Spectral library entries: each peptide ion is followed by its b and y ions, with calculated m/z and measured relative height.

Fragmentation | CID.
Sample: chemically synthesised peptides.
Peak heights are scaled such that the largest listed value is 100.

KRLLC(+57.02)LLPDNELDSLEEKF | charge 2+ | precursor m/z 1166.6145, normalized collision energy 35
{423.224, 4} (y3)
{511.371, 3} (b4)
{552.266, 6} (y4)
{665.350, 3} (y5)
{669.807, 2} (y11 2+)
{671.402, 6} (b5)
{752.383, 38} (y6)
{774.875, 2} (y13 2+)
{784.486, 14} (b6)
{790.927, 4} (b13 2+)
{831.417, 2} (y14 2+)
{834.443, 2} (b14 2+)
{867.409, 8} (y7)
{890.985, 8} (b15 2+)
{897.570, 99} (b7)
{955.506, 27} (b16 2+)
{967.974, 3} (y16 2+)
{980.494, 11} (y8)
{994.623, 2} (b8)
{1020.028, 57} (b17 2+)
{1084.075, 100} (b18 2+)
{1102.567, 19} (y18 2+)
{1109.536, 80} (y9)
{1223.579, 50} (y10)
{1338.606, 2} (y11)
{1352.735, 12} (b11)
{1435.659, 50} (y12)
{1465.820, 12} (b12)
{1548.743, 7} (y13)
{1580.846, 82} (b13)
{1661.827, 2} (y14)
{1667.879, 3} (b14)
{1780.963, 13} (b15)
{1821.858, 2} (y15)
{1910.005, 16} (b16)

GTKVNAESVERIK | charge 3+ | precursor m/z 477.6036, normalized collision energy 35
{147.113, 4} (y1)
{159.076, 7} (b2)
{208.653, 9} (y3 2+)
{250.645, 1} (b5 2+)
{260.197, 5} (y2)
{273.174, 3} (y4 2+)
{286.164, 3} (b6 2+)
{287.171, 4} (b3)
{322.708, 16} (y5 2+)
{350.685, 5} (b7 2+)
{366.224, 82} (y6 2+)
{386.240, 14} (b4)
{394.201, 9} (b8 2+)
{416.298, 19} (y3)
{430.745, 12} (y7 2+)
{466.264, 33} (y8 2+)
{500.283, 10} (b5)
{508.256, 3} (b10 2+)
{523.285, 32} (y9 2+)
{545.341, 76} (y4)
{571.320, 25} (b6)
{572.820, 100} (y10 2+)
{586.307, 18} (b11 2+)
{636.867, 62} (y11 2+)
{642.849, 25} (b12 2+)
{644.409, 33} (y5)
{700.362, 16} (b7)
{731.441, 62} (y6)
{787.394, 12} (b8)
{860.484, 3} (y7)
{886.463, 2} (b9)
{931.521, 2} (y8)
{1015.505, 2} (b10)

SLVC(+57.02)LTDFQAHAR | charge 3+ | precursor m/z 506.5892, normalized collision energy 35
{201.123, 18} (b2)
{300.192, 8} (b3)
{365.193, 5} (y6 2+)
{422.707, 4} (y7 2+)
{454.252, 1} (y4)
{460.222, 3} (b4)
{473.230, 18} (y8 2+)
{529.773, 24} (y9 2+)
{573.307, 3} (b5)
{609.788, 62} (y10 2+)
{659.322, 100} (y11 2+)